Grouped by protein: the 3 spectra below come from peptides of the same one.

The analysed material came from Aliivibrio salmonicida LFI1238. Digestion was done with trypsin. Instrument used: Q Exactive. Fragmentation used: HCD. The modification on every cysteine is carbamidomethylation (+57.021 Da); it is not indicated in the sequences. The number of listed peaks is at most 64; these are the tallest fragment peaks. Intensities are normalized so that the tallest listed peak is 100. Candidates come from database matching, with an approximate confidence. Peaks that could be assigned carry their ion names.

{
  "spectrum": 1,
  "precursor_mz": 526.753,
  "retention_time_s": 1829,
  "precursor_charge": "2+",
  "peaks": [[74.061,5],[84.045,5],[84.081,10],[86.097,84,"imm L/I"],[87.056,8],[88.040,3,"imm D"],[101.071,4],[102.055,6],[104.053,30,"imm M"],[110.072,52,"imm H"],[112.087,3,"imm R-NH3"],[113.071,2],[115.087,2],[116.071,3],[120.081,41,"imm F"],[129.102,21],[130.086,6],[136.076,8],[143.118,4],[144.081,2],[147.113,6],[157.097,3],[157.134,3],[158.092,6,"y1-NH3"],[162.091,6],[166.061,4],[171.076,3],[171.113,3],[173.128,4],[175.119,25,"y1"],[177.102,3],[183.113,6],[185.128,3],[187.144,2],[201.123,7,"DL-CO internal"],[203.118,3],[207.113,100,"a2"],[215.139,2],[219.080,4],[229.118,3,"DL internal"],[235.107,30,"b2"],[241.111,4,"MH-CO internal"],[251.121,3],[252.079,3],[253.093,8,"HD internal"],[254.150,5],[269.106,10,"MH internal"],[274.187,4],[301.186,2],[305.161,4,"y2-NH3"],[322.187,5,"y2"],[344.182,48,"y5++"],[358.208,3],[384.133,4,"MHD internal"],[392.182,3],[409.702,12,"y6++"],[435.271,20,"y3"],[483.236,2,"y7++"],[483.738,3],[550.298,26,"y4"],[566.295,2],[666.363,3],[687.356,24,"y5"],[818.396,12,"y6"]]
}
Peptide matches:
1. SFMHDLFR (confidence 99%)

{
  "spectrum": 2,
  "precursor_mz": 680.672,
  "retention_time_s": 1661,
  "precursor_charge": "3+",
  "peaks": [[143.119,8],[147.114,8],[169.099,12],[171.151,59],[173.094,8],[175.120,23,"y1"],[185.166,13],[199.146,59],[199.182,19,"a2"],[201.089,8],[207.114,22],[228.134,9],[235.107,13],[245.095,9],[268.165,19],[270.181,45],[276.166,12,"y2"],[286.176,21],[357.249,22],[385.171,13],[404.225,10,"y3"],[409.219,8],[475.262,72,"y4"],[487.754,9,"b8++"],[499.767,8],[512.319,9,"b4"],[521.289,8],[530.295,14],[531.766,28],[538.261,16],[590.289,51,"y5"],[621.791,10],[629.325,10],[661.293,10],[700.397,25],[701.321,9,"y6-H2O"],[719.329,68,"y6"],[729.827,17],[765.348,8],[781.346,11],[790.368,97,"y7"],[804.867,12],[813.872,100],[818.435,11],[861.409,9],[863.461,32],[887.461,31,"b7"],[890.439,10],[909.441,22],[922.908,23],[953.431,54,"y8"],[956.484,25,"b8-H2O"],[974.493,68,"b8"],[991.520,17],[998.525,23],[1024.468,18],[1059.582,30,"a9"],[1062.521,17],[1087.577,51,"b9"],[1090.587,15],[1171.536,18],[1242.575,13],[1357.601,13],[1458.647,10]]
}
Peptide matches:
1. LLERYPDSLYAEDAQTR (confidence 99%)
Another precursor seems to contribute: GVIVQYGGQTPLK (2+), giving y1 147.114, b3 270.181, y3 357.249, y7 700.397, y8 863.461, y9 991.520, y10 1090.587

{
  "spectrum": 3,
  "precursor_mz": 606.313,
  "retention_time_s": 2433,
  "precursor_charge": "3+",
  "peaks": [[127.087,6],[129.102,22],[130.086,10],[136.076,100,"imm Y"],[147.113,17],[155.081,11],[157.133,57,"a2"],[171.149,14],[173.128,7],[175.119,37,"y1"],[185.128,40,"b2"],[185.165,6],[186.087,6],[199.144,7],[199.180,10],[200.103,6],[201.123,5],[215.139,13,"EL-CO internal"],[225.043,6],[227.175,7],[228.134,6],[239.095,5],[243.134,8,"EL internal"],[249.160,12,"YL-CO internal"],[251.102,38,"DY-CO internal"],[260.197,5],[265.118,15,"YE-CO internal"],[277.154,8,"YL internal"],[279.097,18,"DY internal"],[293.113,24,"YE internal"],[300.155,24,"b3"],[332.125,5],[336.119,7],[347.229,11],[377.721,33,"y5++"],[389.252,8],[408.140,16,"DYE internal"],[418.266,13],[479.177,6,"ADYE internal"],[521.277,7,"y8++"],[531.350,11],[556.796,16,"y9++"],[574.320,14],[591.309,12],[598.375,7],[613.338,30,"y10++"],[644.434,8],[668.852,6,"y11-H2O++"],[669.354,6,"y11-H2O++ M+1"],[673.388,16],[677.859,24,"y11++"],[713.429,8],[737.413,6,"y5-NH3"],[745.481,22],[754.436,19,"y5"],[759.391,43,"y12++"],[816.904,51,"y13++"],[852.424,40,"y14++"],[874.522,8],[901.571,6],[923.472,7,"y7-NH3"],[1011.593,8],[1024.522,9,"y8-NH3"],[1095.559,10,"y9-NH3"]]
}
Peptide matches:
1. LADYELATADFYLRR (confidence 99%)
Another precursor seems to contribute: GDYETLIASIK (2+), giving y1 147.113, y2 260.197, b3 336.119, y3 347.229, y4 418.266, y5 531.350, y6 644.434, y7 745.481, y8 874.522

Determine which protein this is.
Outer membrane protein assembly factor BamD (bamD, B6EGD3).

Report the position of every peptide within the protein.
SFMHDLFR (134-141), LLERYPDSLYAEDAQTR (162-178), LADYELATADFYLRR (186-200).

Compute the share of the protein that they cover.
40 out of 255 residues (16%).